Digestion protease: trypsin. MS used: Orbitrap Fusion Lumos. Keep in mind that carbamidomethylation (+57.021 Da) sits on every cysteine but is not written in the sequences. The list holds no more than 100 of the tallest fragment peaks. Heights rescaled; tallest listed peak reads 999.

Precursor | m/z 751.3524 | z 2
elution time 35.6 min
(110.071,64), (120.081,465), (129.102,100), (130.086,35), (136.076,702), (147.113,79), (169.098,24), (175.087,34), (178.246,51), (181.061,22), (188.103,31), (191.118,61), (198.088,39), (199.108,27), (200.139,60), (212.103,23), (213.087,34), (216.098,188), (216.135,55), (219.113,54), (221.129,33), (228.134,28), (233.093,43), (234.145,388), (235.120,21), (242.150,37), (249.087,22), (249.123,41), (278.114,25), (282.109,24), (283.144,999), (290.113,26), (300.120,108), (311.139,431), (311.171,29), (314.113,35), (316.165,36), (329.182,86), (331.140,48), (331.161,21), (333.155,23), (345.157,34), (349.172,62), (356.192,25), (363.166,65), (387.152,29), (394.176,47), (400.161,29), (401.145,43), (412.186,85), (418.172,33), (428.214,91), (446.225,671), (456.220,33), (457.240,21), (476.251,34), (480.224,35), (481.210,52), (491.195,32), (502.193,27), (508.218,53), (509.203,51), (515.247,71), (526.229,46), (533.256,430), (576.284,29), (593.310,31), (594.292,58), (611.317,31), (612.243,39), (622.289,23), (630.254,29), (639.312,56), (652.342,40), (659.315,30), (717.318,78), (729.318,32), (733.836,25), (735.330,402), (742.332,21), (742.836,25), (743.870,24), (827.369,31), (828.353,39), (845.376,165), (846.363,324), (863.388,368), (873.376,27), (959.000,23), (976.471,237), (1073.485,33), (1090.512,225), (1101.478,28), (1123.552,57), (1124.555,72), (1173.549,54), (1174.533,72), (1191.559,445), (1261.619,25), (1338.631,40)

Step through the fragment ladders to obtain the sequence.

In neutral form, the 2+ precursor at m/z 751.3524 has a mass of 1500.690 Da.

y ladder from the C-terminus, baseline water + proton = 19.018:
y1 147.113: +128.095 = K
y2 234.145: +87.032 = S
y3 349.172: +115.027 = D
y4 446.225: +97.053 = P
y5 533.256: +87.031 = S
y? 735.330: +202.074 = a gap, perhaps A + M, or D + S
y? 863.388: +128.058 = Q
y? 976.471: +113.083 = L/I
y? 1090.512: +114.041 = N
y? 1191.559: +101.047 = T
y? 1338.631: +147.072 = F
Whole peptide (MH+) minus the last y ion: 163.07 = Y

We read the b series from the N-terminus, starting from a proton (1.007):
b2 311.139: +310.132 = a gap, perhaps F + Y
b3 412.186: +101.047 = T
b4 526.229: +114.043 = N
b5 639.312: +113.083 = L/I

So far the sequence reads YFTNLQ[202.074]SPDSK, with masses in place of the unread parts. I and L are not distinguished.

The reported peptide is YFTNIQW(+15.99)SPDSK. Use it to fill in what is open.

The gap of 202.074 is W(+15.99), calculated 202.074.
The whole peptide comes to 1500.689 Da, against 1500.690 measured.

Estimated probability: 90%
What each peak is:
120.081: immonium F
129.102: y1-18
130.086: y1-17
136.076: immonium Y
147.113: y1
188.103: int TN-28
198.088: int TN-18
200.139: int NI-28
213.087: int PD
216.098: int TN
216.135: y2-18
221.129: int FT-28
228.134: int NI
234.145: y2
242.150: int IQ
249.123: int FT
282.109: int SPD-18
283.144: a2
290.113: int W(+15.99)S
300.120: int SPD
311.139: b2
311.171: int TNI-18
329.182: int TNI
331.140: int QW(+15.99)
331.161: y3-18
345.157: int FTN-18
349.172: y3
356.192: int NIQ
363.166: int FTN
387.152: int SPDS
394.176: b3-18
400.161: int QW(+15.99)S-18
412.186: b3
418.172: int QW(+15.99)S
428.214: y4-18
446.225: y4
457.240: int TNIQ
476.251: int FTNI
480.224: y8-17^2+
502.193: int W(+15.99)SPD
508.218: b4-18
509.203: b4-17
515.247: y5-18
526.229: b4
533.256: y5
611.317: a5
622.289: b5-17
639.312: b5
717.318: y6-18
735.330: y6
742.836: prec-17^2+
845.376: y7-18
846.363: y7-17
863.388: y7
976.471: y8
1073.485: y9-17
1090.512: y9
1173.549: y10-18
1174.533: y10-17
1191.559: y10
1338.631: y11